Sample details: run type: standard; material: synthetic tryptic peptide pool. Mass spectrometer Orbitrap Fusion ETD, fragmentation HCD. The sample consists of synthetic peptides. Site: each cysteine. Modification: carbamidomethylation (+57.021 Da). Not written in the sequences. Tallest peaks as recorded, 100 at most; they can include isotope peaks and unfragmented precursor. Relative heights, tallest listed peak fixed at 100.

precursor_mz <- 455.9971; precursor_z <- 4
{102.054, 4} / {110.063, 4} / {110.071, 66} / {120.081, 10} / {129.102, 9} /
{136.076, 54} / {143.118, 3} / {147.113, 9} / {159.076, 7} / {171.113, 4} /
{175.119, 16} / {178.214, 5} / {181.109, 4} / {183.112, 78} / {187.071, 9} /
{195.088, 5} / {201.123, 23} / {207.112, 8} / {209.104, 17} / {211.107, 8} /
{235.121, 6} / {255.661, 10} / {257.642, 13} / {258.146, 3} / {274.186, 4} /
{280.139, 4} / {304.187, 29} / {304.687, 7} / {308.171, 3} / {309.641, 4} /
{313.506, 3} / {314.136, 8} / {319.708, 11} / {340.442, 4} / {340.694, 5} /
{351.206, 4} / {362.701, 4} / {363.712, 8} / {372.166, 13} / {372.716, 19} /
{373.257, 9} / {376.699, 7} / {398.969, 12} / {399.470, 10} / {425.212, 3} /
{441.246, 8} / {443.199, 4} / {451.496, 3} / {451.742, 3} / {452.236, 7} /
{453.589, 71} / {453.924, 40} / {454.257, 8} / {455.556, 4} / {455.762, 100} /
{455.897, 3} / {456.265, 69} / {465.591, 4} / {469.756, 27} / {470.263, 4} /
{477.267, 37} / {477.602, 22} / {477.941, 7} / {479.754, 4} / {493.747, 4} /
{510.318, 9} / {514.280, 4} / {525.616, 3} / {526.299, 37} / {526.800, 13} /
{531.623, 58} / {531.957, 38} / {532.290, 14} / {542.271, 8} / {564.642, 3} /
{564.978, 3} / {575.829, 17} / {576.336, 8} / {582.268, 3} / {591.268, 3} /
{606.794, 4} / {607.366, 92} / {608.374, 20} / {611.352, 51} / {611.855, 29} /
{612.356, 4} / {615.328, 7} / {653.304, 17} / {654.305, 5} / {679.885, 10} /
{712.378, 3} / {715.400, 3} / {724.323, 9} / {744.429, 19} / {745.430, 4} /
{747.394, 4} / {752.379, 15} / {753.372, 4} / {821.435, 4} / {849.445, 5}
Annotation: 175.119 -> y1 +R, 274.186 -> y2 +V, 373.257 -> y3 +V, 510.318 -> y4 +H, 255.661 -> y4^2, 607.366 -> y5 +P, 304.187 -> y5^2, 744.429 -> y6 +H, 372.716 -> y6^2, 441.246 -> y7^2 +H, 469.756 -> y8^2 +G, 313.506 -> y8^3, 526.299 -> y9^2 +L, 351.206 -> y9^3, 575.829 -> y10^2 +V, 611.352 -> y11^2 +A, 679.885 -> y12^2 +H, 453.589 -> y12^3, 715.400 -> y13^2 +A, 477.267 -> y13^3, 531.623 -> y14^3 +Y, 398.969 -> y14^4, 564.642 -> y15^3 +V, 211.107 -> b2-H2O, 582.268 -> b5-H2O, 653.304 -> b6-H2O, 752.379 -> b7-H2O, 102.054 -> a1, 201.123 -> a2, 451.496 -> precursor-H2O^4, 451.742 -> precursor-NH3^4, 143.118 -> int. AV-CO, 171.113 -> int. AV, 181.109 -> int. AH-CO, 195.088 -> int. GH, 209.104 -> int. AH, 235.121 -> int. HP, 280.139 -> int. AHA, 308.171 -> int. HAV, 372.166 -> int. YAH, 443.199 -> int. YAHA, 110.071 -> imm H, 136.076 -> imm Y, 304.687 -> y5^2 13C, 453.924 -> y12^3 13C, 454.257 -> y12^3 13C2, 470.263 -> y8^2 13C, 477.602 -> y13^3 13C, 477.941 -> y13^3 13C2, 526.800 -> y9^2 13C, 531.957 -> y14^3 13C, 532.290 -> y14^3 13C2, 564.978 -> y15^3 13C, 576.336 -> y10^2 13C, 608.374 -> y5 13C, 611.855 -> y11^2 13C, 612.356 -> y11^2 13C2, 654.305 -> b6-H2O 13C, 745.430 -> y6 13C, 753.372 -> b7-H2O 13C
Putative IDs:
1) EVYAHAVLGHHPHVVR	99%
Elemental formula: C83H125N27O20; Monoisotopic mass: 1819.9594 Da; Precursor mass error: -0.1 ppm; Share of listed intensity explained: 69%; Cleavages seen: 15 of 15; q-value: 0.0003